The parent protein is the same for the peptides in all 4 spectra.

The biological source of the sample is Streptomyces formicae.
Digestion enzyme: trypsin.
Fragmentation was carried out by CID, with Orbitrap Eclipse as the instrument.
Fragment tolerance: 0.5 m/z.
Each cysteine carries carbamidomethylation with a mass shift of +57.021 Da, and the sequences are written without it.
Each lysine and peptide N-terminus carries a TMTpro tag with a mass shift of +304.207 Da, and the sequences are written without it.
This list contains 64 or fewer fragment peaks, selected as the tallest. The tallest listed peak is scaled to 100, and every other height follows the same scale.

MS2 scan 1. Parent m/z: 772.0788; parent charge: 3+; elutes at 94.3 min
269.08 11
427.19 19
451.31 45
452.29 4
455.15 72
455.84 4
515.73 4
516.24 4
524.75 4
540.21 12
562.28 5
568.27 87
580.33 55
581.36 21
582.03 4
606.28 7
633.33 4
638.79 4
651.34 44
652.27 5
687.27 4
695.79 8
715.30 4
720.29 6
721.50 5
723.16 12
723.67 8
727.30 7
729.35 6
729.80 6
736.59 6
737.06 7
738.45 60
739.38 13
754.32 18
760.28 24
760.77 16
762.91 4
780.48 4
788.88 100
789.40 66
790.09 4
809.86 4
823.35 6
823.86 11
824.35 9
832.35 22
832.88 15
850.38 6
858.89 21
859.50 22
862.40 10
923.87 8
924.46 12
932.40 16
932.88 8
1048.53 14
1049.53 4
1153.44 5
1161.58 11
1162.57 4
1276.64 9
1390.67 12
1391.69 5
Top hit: LVEDTWLDNWSAEK (99%)
Fragment ions:
451.31,y1
580.33,y2
651.34,y3
738.45,y4
924.46,y5
1153.44,y7
727.30,y9^2
862.40,b5
1048.53,b6
1161.58,b7
1276.64,b8
638.79,b8^2
1390.67,b9
695.79,b9^2
788.88,b10^2
832.35,b11^2
932.40,b13^2
562.28,y2-H2O
633.33,y3-H2O
720.29,y4-H2O
568.27,y7-H2O^2
823.35,b11-H2O^2
858.89,b12-H2O^2
452.29,y1 isotope
652.27,y3 isotope
739.38,y4 isotope
1049.53,b6 isotope
1162.57,b7 isotope
1391.69,b9 isotope

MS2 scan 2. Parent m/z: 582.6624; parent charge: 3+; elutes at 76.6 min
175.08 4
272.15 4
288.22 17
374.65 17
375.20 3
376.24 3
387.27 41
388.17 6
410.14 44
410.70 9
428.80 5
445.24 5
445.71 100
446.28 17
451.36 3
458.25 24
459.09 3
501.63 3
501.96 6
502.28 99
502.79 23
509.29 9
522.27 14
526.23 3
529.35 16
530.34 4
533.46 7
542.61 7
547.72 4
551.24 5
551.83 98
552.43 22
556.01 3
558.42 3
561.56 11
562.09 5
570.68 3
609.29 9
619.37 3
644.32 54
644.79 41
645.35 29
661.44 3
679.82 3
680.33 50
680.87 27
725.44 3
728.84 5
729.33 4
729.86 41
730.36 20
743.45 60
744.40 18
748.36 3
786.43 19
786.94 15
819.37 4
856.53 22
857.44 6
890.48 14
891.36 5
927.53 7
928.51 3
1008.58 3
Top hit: DAQEAALVDAAVLR (99%)
Fragment ions:
175.08,y1
288.22,y2
387.27,y3
458.25,y4
529.35,y5
644.32,y6
743.45,y7
856.53,y8
428.80,y8^2
927.53,y9
619.37,b3
748.36,b4
374.65,b4^2
819.37,b5
890.48,b6
445.71,b6^2
502.28,b7^2
551.83,b8^2
609.29,b9^2
644.79,b10^2
680.33,b11^2
729.86,b12^2
786.43,b13^2
725.44,y7-H2O
388.17,y3 isotope
459.09,y4 isotope
530.34,y5 isotope
744.40,y7 isotope
857.44,y8 isotope
891.36,b6 isotope
928.51,y9 isotope

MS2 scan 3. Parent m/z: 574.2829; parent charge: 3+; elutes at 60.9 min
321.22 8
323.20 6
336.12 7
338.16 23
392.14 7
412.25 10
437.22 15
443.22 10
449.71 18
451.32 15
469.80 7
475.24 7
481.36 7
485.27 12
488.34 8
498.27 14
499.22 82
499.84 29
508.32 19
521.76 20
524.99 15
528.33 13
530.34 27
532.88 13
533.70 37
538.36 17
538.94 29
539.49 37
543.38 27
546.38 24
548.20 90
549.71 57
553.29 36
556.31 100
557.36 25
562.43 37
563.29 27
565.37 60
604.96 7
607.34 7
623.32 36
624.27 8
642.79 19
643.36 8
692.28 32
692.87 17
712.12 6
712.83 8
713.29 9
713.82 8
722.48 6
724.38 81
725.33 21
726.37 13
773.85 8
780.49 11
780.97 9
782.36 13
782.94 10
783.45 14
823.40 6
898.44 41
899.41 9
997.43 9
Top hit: EEYGDVTDAVYR (99%)
Fragment ions:
338.16,y2
437.22,y3
508.32,y4
623.32,y5
724.38,y6
823.40,y7
412.25,y7^2
469.80,y8^2
498.27,y9^2
783.45,b4
898.44,b5
997.43,b6
499.22,b6^2
549.71,b7^2
607.34,b8^2
642.79,b9^2
692.28,b10^2
773.85,b11^2
321.22,y2-NH3
624.27,y5 isotope
725.33,y6 isotope
899.41,b5 isotope

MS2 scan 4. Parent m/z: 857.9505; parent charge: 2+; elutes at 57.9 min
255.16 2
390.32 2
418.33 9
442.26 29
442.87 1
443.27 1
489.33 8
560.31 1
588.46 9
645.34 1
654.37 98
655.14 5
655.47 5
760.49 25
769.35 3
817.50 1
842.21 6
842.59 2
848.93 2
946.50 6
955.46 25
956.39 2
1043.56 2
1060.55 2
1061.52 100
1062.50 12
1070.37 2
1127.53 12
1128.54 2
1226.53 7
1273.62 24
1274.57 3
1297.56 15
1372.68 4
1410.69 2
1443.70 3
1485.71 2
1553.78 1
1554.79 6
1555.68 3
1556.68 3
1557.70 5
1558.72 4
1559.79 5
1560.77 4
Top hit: LAVGDGEDPDVAPR (99%)
Fragment ions:
442.26,y4
654.37,y6
769.35,y7
955.46,y9
1127.53,y11
1226.53,y12
1297.56,y13
418.33,b1
489.33,b2
588.46,b3
760.49,b5
817.50,b6
946.50,b7
1061.52,b8
1273.62,b10
1372.68,b11
1443.70,b12
255.16,y2-NH3
1043.56,b8-H2O
390.32,a1
848.93,precursor-H2O^2
956.39,y9 isotope
1062.50,b8 isotope
1128.54,y11 isotope
1274.57,b10 isotope

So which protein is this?
Uncharacterized protein (KY5_3556c, A0A291QAU2).

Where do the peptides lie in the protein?
EEYGDVTDAVYR (40-51), LVEDTWLDNWSAEK (52-65), DAQEAALVDAAVLR (73-86), LAVGDGEDPDVAPR (123-136).

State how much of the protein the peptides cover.
54 out of 148 residues (36%).